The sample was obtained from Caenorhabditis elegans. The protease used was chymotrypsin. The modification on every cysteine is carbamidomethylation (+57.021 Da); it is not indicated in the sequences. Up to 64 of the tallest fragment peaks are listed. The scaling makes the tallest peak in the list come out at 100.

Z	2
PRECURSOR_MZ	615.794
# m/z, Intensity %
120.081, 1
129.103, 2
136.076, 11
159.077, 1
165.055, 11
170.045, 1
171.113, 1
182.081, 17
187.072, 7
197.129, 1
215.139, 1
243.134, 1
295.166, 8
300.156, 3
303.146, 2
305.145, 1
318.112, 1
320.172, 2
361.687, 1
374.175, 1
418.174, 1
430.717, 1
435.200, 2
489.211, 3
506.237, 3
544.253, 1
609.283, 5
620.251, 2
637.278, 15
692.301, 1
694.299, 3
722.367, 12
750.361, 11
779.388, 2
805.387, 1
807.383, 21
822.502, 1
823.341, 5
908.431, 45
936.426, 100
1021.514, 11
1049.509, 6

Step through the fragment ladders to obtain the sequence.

The uncharged mass of the precursor at m/z 615.794 (2+) is 1229.573 Da.

Beginning at a proton (1.007), read the b ions from the N-terminus:
b2 320.172: +319.165 = a mass that would fit R + Y
b3 435.200: +115.028 = D
b4 506.237: +71.037 = A
b5 637.278: +131.041 = M
b6 750.361: +113.083 = L/I
b7 807.383: +57.022 = G
b8 936.426: +129.043 = E
b9 1049.509: +113.083 = L/I
The last b ion falls 163.06 short of MH+ minus water, which corresponds to Y

These steps get as far as {319.165}DAMLGELY, leaving the gaps open. Each L may be isoleucine.

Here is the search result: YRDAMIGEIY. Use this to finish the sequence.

The gap of 319.165 is YR, calculated 319.164.
Whole peptide: calculated 1229.575 Da, measured 1229.573.

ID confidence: 0.99
Assigned peaks:
m/z 936.426: b8
m/z 908.431: a8
m/z 807.383: b7
m/z 182.081: y1
m/z 637.278: b5
m/z 722.367: a6
m/z 1021.514: a9
m/z 136.076: Y immonium
m/z 750.361: b6
m/z 295.166: y2
m/z 187.072: internal DA
m/z 1049.509: b9
m/z 609.283: a5
m/z 489.211: b4-NH3
m/z 300.156: internal IGE
m/z 506.237: b4
m/z 435.200: b3
m/z 779.388: a7
m/z 303.146: b2-NH3
m/z 620.251: b5-NH3
m/z 320.172: b2
m/z 215.139: internal EI-CO
m/z 159.077: internal DA-CO
m/z 171.113: internal IG
m/z 318.112: internal DAM
m/z 243.134: internal EI
m/z 418.174: b3-NH3